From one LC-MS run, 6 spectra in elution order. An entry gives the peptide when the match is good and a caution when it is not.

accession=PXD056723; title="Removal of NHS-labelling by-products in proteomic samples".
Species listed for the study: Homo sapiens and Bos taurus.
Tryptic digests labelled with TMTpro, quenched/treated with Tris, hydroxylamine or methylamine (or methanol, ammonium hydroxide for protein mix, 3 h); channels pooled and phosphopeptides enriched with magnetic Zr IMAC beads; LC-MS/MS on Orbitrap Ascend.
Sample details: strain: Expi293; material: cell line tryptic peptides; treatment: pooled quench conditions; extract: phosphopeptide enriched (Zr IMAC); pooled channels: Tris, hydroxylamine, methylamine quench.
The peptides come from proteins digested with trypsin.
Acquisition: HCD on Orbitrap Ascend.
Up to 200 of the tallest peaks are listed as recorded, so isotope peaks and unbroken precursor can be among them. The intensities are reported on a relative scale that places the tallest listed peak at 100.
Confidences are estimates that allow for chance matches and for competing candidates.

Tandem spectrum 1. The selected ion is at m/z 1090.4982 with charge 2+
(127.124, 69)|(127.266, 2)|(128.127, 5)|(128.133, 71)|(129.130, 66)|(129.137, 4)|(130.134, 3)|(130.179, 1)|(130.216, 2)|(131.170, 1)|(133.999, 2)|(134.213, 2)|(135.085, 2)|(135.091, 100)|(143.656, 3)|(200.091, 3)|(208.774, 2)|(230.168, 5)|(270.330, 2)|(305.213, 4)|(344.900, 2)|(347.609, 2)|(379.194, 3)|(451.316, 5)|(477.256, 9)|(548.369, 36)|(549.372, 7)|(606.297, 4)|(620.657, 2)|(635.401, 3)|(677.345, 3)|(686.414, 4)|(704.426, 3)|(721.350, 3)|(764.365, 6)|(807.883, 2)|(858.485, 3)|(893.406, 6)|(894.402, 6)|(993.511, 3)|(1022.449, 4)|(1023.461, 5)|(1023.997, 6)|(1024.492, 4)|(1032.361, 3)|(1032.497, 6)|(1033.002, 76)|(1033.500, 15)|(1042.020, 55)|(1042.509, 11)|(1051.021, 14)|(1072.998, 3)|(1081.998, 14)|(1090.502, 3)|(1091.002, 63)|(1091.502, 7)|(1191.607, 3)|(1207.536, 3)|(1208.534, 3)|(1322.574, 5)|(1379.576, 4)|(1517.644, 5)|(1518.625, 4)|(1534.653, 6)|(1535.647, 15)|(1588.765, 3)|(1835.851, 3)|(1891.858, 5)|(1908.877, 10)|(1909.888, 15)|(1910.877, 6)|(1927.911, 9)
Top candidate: [+304.2071]-GDEASEEGQNGS[+79.9663]SPK[+304.2071]
Match confidence: 90%
Close rivals: [+304.2071]-GDEASEEGQNGSS[+79.9663]PK[+304.2071] (10%)
The peaks do not settle the modification site.
Bond coverage: 10 of 14
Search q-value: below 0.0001
Organism: Homo sapiens
Fragment matches (first sequence):
tag reporter	128.133
tag reporter	127.124
tag reporter	129.130
y2+	548.369
p-NH3++	1081.998
b2+	477.256
y2+ iso1	549.372
b5+	764.365
b6+	893.406
b13-H3PO4+	1534.653
b6+ iso1	894.402
y1+	451.316
tag reporter	128.127
b7+ iso1	1023.461
cleaved tag	305.213
b7+	1022.449
tag reporter	129.137
b3+	606.297
y3+	635.401
b9+ iso1	1208.534
b9+	1207.536
b4+	677.345
tag reporter	130.134
y4-H3PO4+	704.426

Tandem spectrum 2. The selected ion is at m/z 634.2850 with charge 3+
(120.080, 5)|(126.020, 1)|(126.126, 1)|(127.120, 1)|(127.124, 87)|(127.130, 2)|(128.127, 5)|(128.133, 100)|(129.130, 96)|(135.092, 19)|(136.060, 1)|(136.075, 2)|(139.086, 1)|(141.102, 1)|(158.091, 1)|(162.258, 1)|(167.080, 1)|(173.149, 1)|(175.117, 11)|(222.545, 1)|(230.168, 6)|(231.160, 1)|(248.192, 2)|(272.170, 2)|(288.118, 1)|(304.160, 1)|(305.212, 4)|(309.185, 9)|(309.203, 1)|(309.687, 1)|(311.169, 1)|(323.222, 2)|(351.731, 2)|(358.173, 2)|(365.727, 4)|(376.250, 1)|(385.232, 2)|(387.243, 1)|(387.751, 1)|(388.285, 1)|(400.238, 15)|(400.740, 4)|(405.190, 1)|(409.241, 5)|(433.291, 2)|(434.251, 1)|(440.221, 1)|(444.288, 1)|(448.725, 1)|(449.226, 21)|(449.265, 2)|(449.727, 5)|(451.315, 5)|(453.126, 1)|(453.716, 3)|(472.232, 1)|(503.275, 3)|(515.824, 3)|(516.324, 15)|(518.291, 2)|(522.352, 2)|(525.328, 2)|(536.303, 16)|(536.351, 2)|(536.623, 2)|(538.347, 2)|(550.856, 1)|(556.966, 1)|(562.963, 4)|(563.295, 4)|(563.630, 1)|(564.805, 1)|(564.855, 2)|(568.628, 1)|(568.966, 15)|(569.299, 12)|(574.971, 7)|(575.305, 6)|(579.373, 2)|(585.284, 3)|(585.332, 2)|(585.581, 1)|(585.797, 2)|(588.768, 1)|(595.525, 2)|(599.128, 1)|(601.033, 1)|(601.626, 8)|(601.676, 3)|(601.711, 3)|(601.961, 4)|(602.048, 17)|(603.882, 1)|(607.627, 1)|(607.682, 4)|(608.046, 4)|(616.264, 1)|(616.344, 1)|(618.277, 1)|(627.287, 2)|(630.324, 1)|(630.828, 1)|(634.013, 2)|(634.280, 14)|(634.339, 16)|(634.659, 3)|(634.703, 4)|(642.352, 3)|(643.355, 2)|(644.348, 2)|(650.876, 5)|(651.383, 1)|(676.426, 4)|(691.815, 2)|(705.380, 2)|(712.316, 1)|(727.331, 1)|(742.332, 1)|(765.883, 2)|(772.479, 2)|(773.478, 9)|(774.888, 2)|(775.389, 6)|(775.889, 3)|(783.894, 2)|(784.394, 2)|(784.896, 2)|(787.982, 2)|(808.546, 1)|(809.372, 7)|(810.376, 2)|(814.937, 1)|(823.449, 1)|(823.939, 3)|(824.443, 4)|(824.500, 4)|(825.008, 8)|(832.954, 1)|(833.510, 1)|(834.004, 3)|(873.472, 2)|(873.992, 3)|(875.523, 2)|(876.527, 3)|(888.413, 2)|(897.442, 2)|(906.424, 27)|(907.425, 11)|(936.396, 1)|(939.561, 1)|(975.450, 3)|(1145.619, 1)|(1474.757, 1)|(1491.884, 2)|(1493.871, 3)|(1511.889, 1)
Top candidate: [+304.2071]-RSS[+79.9663]LS[+79.9663]PPSSAYER
Match confidence: 75%
Close rivals: [+304.2071]-RS[+79.9663]SLS[+79.9663]PPSSAYER (25%)
The peaks do not settle the modification site.
Organism: Homo sapiens
Fragment matches (first sequence):
tag reporter	128.133
tag reporter	129.130
tag reporter	127.124
y8+	906.424
b5-H3PO4++	449.226
p+++	634.280
y1+	175.117
y8+ iso1	907.425
b3-H3PO4++	309.185
p-H3PO4+++	601.626
y7+	809.372
tag reporter	128.127
b5-H3PO4++ iso1	449.727
b4-H3PO4++	365.727
cleaved tag	305.212
p-H3PO4+++ iso1	601.961
y9-H3PO4+	975.450
y8++	453.716
b5-H3PO4+	897.442
y7+ iso1	810.376
tag reporter	127.130
y8-H2O+	888.413
imm. Y	136.075
b3++	358.173
y7++	405.190
y6+	712.316
y1-NH3+	158.091
b1++	231.160
b3-H3PO4++ iso1	309.687
y2+	304.160
tag reporter	127.120
tag reporter	126.126

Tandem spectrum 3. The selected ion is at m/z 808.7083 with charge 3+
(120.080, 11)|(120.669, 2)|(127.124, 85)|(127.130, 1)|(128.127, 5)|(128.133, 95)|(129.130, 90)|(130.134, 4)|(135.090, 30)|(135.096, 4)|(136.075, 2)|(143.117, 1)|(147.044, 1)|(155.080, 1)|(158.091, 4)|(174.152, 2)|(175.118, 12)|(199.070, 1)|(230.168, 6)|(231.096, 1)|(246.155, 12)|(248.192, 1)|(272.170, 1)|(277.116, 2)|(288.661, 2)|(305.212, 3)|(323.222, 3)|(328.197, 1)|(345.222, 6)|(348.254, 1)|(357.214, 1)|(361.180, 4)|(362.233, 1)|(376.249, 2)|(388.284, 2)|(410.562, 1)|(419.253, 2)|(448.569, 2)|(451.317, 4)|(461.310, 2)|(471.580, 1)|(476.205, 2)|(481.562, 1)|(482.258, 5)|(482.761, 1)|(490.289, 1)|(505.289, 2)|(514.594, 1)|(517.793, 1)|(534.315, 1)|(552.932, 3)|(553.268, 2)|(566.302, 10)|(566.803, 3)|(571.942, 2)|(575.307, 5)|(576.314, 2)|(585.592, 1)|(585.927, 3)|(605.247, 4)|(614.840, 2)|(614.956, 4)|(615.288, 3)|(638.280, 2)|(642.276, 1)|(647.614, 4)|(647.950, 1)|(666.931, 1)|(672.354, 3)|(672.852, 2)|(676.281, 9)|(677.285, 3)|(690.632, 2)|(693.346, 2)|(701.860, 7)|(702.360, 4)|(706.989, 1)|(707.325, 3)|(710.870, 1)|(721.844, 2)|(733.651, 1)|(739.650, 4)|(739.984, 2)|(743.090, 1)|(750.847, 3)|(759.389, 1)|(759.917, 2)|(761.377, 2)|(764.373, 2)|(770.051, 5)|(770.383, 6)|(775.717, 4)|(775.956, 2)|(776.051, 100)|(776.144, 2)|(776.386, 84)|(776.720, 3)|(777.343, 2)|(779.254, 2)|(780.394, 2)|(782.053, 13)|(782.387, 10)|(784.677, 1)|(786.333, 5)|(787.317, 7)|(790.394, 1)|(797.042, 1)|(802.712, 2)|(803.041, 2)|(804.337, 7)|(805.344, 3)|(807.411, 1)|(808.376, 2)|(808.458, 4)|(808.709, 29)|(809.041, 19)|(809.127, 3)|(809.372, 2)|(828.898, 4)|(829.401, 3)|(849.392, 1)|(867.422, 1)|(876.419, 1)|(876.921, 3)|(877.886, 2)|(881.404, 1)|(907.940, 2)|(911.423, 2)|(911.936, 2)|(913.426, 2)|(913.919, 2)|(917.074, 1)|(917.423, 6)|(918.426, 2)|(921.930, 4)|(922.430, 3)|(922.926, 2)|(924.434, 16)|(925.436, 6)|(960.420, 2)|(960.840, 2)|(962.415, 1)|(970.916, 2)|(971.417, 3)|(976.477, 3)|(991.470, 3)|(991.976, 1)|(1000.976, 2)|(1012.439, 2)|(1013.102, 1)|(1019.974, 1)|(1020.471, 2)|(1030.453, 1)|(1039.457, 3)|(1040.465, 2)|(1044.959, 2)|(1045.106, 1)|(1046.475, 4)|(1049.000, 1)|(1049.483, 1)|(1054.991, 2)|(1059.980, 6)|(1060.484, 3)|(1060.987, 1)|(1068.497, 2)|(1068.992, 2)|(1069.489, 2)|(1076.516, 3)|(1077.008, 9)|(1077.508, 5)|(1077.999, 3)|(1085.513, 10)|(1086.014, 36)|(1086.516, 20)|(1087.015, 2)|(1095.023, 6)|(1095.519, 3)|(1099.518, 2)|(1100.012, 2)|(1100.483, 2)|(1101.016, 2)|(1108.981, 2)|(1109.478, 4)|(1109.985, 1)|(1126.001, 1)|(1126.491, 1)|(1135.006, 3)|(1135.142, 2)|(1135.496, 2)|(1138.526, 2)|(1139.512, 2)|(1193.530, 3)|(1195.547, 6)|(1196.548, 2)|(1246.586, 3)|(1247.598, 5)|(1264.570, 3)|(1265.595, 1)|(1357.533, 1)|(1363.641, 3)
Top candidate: [+304.2071]-AETNSRVS[+79.9663]GVDGYETEGIR
Match confidence: 98%
Bond coverage: 10 of 18
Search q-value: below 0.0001
Organism: Homo sapiens
Fragment matches:
p-H3PO4+++	776.051
tag reporter	128.133
tag reporter	129.130
tag reporter	127.124
p-H3PO4+++ iso1	776.386
p+++	808.709
p+++ iso1	809.041
y8+	924.434
y1+	175.118
b8-H3PO4++	566.302
b11-H3PO4++	701.860
y3+	345.222
y11+	1195.547
y8+ iso1	925.436
tag reporter	128.127
b6++	482.258
y5+	575.307
b11-H3PO4++ iso1	702.360
y1-NH3+	158.091
tag reporter	130.134
p-H3PO4+++ iso2	776.720
cleaved tag	305.212
b16-H3PO4++	991.470
y9+	1039.457
y12-H3PO4+	1264.570
b11++	750.847
b18-H3PO4++	1076.516
b8-H3PO4++ iso1	566.803
y13-H3PO4+	1363.641
b14-H3PO4++ iso1	876.921
b2+	505.289
y11+ iso1	1196.548
p+++ iso2	809.372
p-H2O+++	802.712
y5+ iso1	576.314
imm. Y	136.075
y17-H3PO4++	911.423
b17-H3PO4++ iso1	1020.471
p-H2O+++ iso1	803.041
y17++	960.420
b1+	376.249
y9+ iso1	1040.465
y10+	1138.526
b16-H3PO4++ iso1	991.976
b14-H3PO4++	876.419
tag reporter	127.130
b17-H3PO4++	1019.974
y3-NH3+	328.197
internal ET	231.096
b6++ iso1	482.761
a1+	348.254

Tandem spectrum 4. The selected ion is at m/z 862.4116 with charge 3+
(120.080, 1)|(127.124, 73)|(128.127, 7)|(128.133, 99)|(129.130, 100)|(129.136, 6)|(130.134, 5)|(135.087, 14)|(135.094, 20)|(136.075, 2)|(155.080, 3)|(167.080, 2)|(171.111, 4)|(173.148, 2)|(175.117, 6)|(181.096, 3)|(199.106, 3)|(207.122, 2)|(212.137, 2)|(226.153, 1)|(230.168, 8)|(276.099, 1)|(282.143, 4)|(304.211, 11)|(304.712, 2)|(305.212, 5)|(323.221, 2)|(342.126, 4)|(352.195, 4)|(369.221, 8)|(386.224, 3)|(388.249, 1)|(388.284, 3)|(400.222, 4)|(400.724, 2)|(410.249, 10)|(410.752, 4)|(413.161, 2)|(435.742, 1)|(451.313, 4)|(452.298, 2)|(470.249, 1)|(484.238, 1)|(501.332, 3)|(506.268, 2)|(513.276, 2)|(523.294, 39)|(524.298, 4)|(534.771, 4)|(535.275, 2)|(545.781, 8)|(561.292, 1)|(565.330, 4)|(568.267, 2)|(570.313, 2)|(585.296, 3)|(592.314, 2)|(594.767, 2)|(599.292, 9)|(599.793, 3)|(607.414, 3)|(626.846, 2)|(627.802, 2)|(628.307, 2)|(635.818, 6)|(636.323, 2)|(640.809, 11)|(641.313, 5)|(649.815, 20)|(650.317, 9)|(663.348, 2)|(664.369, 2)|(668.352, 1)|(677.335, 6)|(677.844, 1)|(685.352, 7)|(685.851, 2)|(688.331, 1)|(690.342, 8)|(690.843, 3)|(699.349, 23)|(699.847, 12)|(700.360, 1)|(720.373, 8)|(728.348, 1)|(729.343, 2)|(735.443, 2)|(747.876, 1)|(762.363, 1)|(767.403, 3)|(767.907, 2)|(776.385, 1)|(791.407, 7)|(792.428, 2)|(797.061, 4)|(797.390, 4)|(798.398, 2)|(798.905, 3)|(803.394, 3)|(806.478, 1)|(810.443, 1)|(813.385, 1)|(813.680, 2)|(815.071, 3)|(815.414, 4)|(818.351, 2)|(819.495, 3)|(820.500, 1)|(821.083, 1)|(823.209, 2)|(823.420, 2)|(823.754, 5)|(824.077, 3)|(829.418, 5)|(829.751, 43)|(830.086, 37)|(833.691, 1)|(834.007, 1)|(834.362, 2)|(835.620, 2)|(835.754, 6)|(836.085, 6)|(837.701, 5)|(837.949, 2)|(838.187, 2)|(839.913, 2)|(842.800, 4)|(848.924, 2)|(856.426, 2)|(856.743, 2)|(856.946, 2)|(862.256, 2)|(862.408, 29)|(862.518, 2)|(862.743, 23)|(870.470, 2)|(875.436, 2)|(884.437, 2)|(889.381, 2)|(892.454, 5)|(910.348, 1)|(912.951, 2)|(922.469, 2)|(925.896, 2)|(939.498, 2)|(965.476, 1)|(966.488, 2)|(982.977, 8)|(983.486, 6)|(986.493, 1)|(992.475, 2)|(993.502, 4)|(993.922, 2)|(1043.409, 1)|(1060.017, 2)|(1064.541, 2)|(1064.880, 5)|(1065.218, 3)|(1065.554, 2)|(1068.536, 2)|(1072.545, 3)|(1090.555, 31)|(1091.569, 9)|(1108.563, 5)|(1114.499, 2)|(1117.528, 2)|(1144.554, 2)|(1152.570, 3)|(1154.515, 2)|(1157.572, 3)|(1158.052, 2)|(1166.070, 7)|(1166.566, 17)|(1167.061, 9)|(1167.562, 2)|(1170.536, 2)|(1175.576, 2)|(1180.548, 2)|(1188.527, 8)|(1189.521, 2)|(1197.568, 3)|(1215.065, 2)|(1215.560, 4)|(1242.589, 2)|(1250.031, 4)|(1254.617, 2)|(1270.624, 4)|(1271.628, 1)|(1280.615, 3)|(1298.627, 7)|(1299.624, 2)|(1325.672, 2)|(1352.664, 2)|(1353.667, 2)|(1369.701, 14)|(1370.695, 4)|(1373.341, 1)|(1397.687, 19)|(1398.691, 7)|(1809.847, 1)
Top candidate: [+304.2071]-RYWEEETVPTTAGAS[+79.9663]PGPPR
Match confidence: 99%
Bond coverage: 13 of 19
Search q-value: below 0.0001
Organism: Homo sapiens
Fragment matches:
tag reporter	129.130
tag reporter	128.133
tag reporter	127.124
p-H3PO4+++	829.751
y5+	523.294
p-H3PO4+++ iso1	830.086
y12-H3PO4+	1090.555
p+++	862.408
b8++	699.349
p+++ iso1	862.743
b7++	649.815
b8+	1397.687
a8+	1369.701
b8++ iso1	699.847
b7-H2O++	640.809
b6++	599.292
b7++ iso1	650.317
y12+	1188.527
b8-H2O++	690.342
y8-H3PO4+	720.373
y12-H3PO4++	545.781
y3+	369.221
b15-H3PO4++	982.977
y9-H3PO4+	791.407
b8+ iso1	1398.691
tag reporter	128.127
b7+	1298.627
y1+	175.117
tag reporter	129.136
b15-H3PO4++ iso1	983.486
y10-H3PO4+	892.454
tag reporter	130.134
cleaved tag	305.212
b7-H2O++ iso1	641.313
internal PT-CO	171.111
b5++	534.771
a8+ iso1	1370.695
y3-NH3+	352.195
y11-H3PO4+	993.502
y5+ iso1	524.298
a7+	1270.624
b7-H2O+	1280.615
internal PT	199.106
b6+	1197.568
b8-H2O++ iso1	690.843
internal PG	155.080
internal PT-H2O	181.096
b6++ iso1	599.793
p-NH3+++	856.743
b12-H2O++	875.436
b17-H3PO4++	1060.017
imm. Y	136.075
b5+	1068.536
b13++	912.951
b12++	884.437
y7-H3PO4+	663.348
y9+	889.381
y8+	818.351
b11-H2O++	839.913
b7+ iso1	1299.624
b4+	939.498
y12+ iso1	1189.521
y12-H2O+	1170.536
b11++	848.924
y12++	594.767
b6-NH3+	1180.548
b4-NH3+	922.469
y5-NH3+	506.268
b5++ iso1	535.275
y6-H3PO4+	592.314
b3+	810.443
a7+ iso1	1271.628
b4++	470.249
b9++	747.876

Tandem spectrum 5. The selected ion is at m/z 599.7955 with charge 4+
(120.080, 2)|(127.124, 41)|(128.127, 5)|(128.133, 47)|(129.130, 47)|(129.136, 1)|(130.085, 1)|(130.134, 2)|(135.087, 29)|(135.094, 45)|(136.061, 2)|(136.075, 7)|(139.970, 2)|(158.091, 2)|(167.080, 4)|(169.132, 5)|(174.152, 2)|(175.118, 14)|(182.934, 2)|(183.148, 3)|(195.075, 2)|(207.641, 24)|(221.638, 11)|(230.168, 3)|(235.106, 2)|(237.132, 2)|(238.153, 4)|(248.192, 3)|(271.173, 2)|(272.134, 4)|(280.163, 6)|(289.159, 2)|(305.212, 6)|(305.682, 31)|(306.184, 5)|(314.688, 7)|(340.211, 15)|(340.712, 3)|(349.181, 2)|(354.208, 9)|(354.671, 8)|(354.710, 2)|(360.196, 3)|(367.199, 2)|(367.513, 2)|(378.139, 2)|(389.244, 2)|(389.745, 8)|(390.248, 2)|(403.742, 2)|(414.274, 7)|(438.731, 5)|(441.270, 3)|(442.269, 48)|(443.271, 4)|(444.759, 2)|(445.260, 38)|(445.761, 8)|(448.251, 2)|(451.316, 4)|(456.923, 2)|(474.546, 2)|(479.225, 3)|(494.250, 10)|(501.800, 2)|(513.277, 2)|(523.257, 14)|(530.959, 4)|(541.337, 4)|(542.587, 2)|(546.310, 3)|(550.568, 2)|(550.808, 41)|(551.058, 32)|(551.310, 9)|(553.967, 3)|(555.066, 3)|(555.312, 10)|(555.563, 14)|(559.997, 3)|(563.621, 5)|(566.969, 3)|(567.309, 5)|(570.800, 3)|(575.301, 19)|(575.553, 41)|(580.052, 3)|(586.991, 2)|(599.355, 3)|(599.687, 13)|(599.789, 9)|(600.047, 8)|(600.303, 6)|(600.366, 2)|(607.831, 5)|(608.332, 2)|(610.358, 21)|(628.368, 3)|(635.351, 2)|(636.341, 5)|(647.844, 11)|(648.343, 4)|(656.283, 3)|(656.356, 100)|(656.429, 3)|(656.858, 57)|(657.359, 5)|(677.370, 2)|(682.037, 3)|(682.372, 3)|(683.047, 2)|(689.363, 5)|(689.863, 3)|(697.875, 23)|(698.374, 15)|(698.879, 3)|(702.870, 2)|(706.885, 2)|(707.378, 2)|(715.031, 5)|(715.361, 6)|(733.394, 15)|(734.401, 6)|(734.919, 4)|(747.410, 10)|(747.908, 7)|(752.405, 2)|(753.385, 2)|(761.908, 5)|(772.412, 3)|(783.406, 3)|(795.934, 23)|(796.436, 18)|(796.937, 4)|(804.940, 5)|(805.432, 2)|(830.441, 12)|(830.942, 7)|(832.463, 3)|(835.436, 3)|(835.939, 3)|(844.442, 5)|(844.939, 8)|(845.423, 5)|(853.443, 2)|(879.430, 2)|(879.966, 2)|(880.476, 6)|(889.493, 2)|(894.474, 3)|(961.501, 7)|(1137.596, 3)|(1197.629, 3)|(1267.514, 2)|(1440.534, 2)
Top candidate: [+304.2071]-HVS[+79.9663]PVT[+79.9663]PPREVPIYANR
Match confidence: 99%
Bond coverage: 13 of 16
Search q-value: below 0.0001
Organism: Homo sapiens
Fragment matches:
y11++	656.356
y11++ iso1	656.858
b1+	442.269
tag reporter	128.133
tag reporter	129.130
p-H3PO4++++ iso1	575.553
tag reporter	127.124
b3-H3PO4++	305.682
y14-H3PO4++	795.934
y12-H3PO4++	697.875
b3-H3PO4+	610.358
p-H3PO4++++	575.301
y14-H3PO4++ iso1	796.436
y6+	733.394
y12-H3PO4++ iso1	698.374
y1+	175.118
y4+	523.257
y11-NH3++	647.844
b1++	221.638
y13-H3PO4++	747.410
b6-H3PO4++	494.250
b4-H3PO4++	354.208
b3++	354.671
imm. Y	136.075
a1+	414.274
y13-H3PO4++ iso1	747.908
y8+	961.501
cleaved tag	305.212
y6+ iso1	734.401
b3-H3PO4++ iso1	306.184
y5+	636.341
y11++ iso2	657.359
y14+++	563.621
y10++	607.831
tag reporter	128.127
y14-H3PO4++ iso2	796.937
b1+ iso1	443.271
y2-NH3+	272.134
b2+	541.337
y11-NH3++ iso1	648.343
y7+	832.463
y12-H3PO4++ iso2	698.879
b11-H3PO4++	783.406
y10-NH3+	1197.629
y3+	360.196
b9+++	479.225
b4-H3PO4++ iso1	354.710
y15-H3PO4++	879.430
y2+	289.159
y1-NH3+	158.091
y10++ iso1	608.332
y6++	367.199
b5-H3PO4++	403.742
internal PVT[+79.9663]	378.139
b2++	271.173
internal YA	235.106
tag reporter	130.134
tag reporter	129.136

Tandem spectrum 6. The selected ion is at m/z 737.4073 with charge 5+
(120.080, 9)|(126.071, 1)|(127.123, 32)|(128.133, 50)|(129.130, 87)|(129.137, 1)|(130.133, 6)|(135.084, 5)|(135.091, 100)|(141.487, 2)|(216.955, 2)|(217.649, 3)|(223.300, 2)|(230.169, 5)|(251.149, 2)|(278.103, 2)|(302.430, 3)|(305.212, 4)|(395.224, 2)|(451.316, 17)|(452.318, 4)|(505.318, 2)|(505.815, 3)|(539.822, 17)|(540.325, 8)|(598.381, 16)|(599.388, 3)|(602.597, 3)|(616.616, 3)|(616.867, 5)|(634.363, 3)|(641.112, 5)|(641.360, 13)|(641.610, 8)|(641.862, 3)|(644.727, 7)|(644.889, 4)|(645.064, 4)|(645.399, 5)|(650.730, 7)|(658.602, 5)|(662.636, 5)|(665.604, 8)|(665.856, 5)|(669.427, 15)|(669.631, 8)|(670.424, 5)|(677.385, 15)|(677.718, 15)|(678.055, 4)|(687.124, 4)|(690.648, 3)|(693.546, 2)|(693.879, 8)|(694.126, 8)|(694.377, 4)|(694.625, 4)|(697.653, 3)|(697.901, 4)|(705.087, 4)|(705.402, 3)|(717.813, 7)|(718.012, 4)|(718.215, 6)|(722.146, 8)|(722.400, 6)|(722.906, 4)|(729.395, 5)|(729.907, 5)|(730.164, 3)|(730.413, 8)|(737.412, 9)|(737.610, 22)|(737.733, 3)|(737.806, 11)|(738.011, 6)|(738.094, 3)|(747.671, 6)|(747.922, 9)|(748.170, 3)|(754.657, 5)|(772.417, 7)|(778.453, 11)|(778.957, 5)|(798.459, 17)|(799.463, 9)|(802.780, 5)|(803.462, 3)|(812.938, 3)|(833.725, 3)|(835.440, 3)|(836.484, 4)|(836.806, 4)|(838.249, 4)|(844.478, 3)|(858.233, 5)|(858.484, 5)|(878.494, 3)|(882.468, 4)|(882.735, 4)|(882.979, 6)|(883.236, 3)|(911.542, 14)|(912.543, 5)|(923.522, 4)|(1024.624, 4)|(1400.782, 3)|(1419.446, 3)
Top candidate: [+304.2071]-NSAK[+304.2071]S[+79.9663]PLAAK[+304.2071]S[+79.9663]PPSLHLLEAFK[+304.2071]
Match confidence: 90%
Bond coverage: 8 of 21
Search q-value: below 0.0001
Organism: Homo sapiens
Fragment matches:
tag reporter	129.130
tag reporter	128.133
tag reporter	127.123
p^5 iso1	737.610
y4+	798.459
y1+	451.316
b5-H3PO4++	539.822
y2+	598.381
y5+	911.542
y11++	778.453
p^5 iso2	737.806
imm. F	120.080
y4+ iso1	799.463
p^5	737.412
b7++	693.879
b5-H3PO4++ iso1	540.325
p-H3PO4^5	717.813
p^5 iso3	738.011
tag reporter	130.133
p-H3PO4^5 iso2	718.215
y5+ iso1	912.543
y11++ iso1	778.957
b8++	729.395
p-H3PO4^5 iso1	718.012
b7-H3PO4++	644.889
b7++ iso1	694.377
y6+	1024.624
cleaved tag	305.212
y1+ iso1	452.318
y2+ iso1	599.388
y1-NH3++	217.649
internal PPSL	395.224
tag reporter	129.137